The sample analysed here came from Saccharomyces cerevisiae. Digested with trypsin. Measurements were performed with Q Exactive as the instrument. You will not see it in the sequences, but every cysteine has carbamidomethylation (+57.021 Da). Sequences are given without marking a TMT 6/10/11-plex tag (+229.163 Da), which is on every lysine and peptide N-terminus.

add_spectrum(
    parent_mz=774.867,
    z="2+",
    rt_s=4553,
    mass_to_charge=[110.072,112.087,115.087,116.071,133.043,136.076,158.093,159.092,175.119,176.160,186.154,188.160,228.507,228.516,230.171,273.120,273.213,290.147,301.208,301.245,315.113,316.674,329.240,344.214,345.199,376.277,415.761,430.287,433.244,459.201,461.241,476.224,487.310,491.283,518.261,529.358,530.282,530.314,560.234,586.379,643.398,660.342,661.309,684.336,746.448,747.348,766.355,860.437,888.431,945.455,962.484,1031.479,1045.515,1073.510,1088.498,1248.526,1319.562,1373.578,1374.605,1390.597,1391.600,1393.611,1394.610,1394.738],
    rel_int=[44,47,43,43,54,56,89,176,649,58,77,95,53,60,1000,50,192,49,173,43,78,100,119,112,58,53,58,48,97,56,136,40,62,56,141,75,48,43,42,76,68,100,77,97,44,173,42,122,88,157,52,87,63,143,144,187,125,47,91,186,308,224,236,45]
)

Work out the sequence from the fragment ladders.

The precursor ion at m/z 774.867 carries charge 2+, so its neutral mass is 1547.719 Da.

Reading from the C-terminal end, the y series starts at water plus a proton (19.018):
y1 175.119: +156.101 = R
y2 290.147: +115.028 = D
y3 476.224: +186.077 = W
y5 661.309: +185.085 = possibly A + N, or G + Q
y 1031.479: +370.170 = a gap of unknown composition
y 1088.498: +57.019 = G
y 1248.526: +160.028 = C(+57.02)
What remains between the final y ion and the whole peptide (MH+)? 300.20 = A with the terminal +229.16

We read the b series from the N-terminus, starting from a proton (1.007):
b1 301.208: +300.201 = A with the terminal +229.16
b2 461.241: +160.033 = C(+57.02)
b3 518.261: +57.020 = G
b 888.431: +370.170 = a gap of unknown composition
b 945.455: +57.024 = G
b 1073.510: +128.055 = Q
Step from the final b ion to the whole peptide (MH+ - H2O): 457.21 = a gap of unknown composition

So far the sequence reads ACG[gap 370.170]GQWDR, with masses in place of the unread parts.

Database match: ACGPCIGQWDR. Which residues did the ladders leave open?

The gap of 370.170 is PC[Carbamidomethyl]I, calculated 370.167.
Whole peptide: calculated 1547.718 Da, measured 1547.719.

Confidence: 0.99
Peak annotations:
* 112.087 = imm(R-NH3)
* 133.043 = imm(C(cam))
* 158.093 = y1-NH3
* 159.092 = imm(W)
* 175.119 = y1
* 230.171 = cleaved tag
* 273.120 = y2-NH3
* 273.213 = a1
* 290.147 = y2
* 301.208 = b1
* 315.113 = int CGP
* 433.244 = a2
* 459.201 = y3-NH3
* 461.241 = b2
* 476.224 = y3
* 518.261 = b3
* 661.309 = y5
* 766.355 = p-NH3++
* 860.437 = a6
* 888.431 = b6
* 945.455 = b7
* 1031.479 = y8
* 1045.515 = a8
* 1073.510 = b8
* 1088.498 = y9
* 1248.526 = y10